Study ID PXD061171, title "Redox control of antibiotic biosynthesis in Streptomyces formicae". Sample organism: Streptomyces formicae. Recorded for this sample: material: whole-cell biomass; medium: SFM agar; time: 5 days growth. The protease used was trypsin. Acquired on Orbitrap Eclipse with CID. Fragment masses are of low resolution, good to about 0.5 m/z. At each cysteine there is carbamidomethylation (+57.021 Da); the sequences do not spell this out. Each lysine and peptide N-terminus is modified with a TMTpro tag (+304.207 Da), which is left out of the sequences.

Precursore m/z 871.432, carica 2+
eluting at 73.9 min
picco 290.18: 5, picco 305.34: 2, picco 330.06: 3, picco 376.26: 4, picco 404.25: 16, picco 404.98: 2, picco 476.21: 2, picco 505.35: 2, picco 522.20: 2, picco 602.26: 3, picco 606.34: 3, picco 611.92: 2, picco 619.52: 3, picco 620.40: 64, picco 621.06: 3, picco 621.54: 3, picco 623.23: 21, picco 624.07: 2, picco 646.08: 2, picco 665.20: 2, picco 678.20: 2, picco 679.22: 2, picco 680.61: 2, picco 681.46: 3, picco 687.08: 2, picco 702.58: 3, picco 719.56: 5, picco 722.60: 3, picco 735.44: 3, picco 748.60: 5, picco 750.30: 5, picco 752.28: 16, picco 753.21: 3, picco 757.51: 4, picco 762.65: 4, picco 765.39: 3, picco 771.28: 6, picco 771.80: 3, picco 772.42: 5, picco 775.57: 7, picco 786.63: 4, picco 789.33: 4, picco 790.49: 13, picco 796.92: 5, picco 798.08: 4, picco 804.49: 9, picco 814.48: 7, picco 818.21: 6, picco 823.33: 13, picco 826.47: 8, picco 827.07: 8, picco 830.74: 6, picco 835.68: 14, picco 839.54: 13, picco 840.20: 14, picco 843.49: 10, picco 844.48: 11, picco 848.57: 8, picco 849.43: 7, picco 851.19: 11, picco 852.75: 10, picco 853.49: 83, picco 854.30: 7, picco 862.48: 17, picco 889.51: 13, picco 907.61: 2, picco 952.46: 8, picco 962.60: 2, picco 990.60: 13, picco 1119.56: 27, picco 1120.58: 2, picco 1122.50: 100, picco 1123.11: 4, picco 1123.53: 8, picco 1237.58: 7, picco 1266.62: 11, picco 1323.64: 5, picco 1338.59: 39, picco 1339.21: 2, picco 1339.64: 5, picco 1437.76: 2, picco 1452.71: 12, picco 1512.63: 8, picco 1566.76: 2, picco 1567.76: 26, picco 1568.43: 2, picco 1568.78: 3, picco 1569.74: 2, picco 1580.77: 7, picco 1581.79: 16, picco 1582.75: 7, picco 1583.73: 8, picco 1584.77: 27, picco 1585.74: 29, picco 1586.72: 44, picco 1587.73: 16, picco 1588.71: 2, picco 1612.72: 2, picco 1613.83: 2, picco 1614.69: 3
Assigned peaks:
1122.50	y10
620.40	b3
1338.59	y12
1119.56	b8
1567.76	b12
623.23	y5
862.48	precursor-H2O^2+
752.28	y6
404.25	b1
790.49	b5
990.60	b7
1452.71	b11
1266.62	b9
844.48	b6-NH3
843.49	b6-H2O
952.46	y8
1237.58	y11
290.18	y2
1323.64	b10
376.26	a1
606.34	y5-NH3
753.21	y6 isotope
602.26	b3-H2O
505.35	b2
1120.58	b8 isotope
624.07	y5 isotope
476.21	y4
Leading candidate: VTDGLAEEFGEDR, secure, 99%
Formula: C68[13C]7H117N17[15N]2O28
Calculated mass: 1740.8491 Da
Matched intensity: 45%
Bonds covered: 10 of 12
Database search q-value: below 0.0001
From protein: 3-methyl-2-oxobutanoate dehydrogenase (2-methylpropanoyl-transferring) (KY5_4121, A0A291QBQ8)
Residues: 53-65